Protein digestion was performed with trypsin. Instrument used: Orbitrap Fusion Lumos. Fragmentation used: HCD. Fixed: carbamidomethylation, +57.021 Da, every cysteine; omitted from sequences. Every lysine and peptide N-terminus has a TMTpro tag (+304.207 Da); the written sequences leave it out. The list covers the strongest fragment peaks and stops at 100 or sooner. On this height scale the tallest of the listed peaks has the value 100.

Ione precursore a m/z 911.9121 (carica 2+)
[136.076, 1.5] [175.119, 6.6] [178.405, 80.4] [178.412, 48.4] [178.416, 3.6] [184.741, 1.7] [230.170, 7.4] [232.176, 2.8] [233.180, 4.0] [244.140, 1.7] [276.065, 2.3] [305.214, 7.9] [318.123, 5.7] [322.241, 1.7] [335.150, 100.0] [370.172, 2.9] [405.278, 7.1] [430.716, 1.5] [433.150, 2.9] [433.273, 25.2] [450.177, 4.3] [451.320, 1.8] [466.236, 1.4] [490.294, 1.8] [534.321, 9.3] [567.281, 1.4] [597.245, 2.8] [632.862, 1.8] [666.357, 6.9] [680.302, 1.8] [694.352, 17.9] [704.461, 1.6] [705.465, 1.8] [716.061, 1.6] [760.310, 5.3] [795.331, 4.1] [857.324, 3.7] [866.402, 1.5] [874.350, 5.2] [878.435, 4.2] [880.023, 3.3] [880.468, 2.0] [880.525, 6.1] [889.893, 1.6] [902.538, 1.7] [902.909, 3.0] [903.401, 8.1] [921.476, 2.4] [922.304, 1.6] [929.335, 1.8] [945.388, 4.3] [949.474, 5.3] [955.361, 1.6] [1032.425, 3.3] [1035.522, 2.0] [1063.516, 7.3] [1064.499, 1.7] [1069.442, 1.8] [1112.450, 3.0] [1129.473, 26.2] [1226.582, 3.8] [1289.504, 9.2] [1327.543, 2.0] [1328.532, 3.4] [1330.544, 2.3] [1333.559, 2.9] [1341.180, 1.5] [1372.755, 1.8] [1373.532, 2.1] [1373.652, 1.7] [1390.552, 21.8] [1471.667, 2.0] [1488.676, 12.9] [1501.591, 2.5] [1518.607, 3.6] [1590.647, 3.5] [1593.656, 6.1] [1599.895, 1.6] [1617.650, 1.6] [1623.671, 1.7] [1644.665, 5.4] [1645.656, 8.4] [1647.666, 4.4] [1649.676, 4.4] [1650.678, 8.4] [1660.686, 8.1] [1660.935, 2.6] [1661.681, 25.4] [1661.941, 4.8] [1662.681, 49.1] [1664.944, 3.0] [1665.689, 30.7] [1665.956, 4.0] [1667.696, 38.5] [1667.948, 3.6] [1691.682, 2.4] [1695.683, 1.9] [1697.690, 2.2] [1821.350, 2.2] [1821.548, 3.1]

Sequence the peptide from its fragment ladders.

The precursor at m/z 911.9121, charge 2+, has a neutral mass of 1821.810 Da.

y series, C-terminal residue first, counted from water plus a proton (19.018):
y1 175.119: +156.101 = R
y2 335.150: +160.031 = C(+57.02)
y3 450.177: +115.027 = D
y4 597.245: +147.068 = F
y5 760.310: +163.065 = Y
y6 874.350: +114.040 = N
y7 945.388: +71.038 = A
y8 1032.425: +87.037 = S
y9 1129.473: +97.048 = P
y10 1289.504: +160.031 = C(+57.02)
y11 1390.552: +101.048 = T
Final y -> MH+: 432.26 = Q with the terminal +304.21

The b-ion series, read from the N-terminus, with a start of 1.007 (one proton):
b1 433.273: +432.266 = Q with the terminal +304.21
b2 534.321: +101.048 = T
b3 694.352: +160.031 = C(+57.02)
b5 878.435: +184.083 = possibly P + S (order not shown)
b6 949.474: +71.039 = A
b7 1063.516: +114.042 = N
b8 1226.582: +163.066 = Y
b9 1373.652: +147.070 = F
b10 1488.676: +115.024 = D
(MH+ - H2O) less the final b ion: 316.13 = possibly C(+57.02) + R (order not shown)

Sequence matched: QTCPSANYFDCR (theoretical mass 1821.810 Da).

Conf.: almost certain, 99%
Labelled peaks: y1 at 175.119, y2 at 335.150, y3 at 450.177, y4 at 597.245, y5 at 760.310, y6 at 874.350, y7 at 945.388, y8 at 1032.425, y9 at 1129.473, y10 at 1289.504, y11 at 1390.552, b1 at 433.273, b2 at 534.321, b3 at 694.352, b5 at 878.435, b6 at 949.474, b7 at 1063.516, b8 at 1226.582, b9 at 1373.652, b10 at 1488.676, y2-NH3 at 318.123, y3-NH3 at 433.150, y6-NH3 at 857.324, y9-NH3 at 1112.450, y11-NH3 at 1373.532, a1 at 405.278, a3 at 666.357, a6 at 921.476, a7 at 1035.522, parent-H2O^2 at 902.909, parent-NH3^2 at 903.401, int. DC at 276.065, int. PSAN at 370.172, int. PSANYF at 680.302, imm. Y at 136.076, cleaved tag at 305.214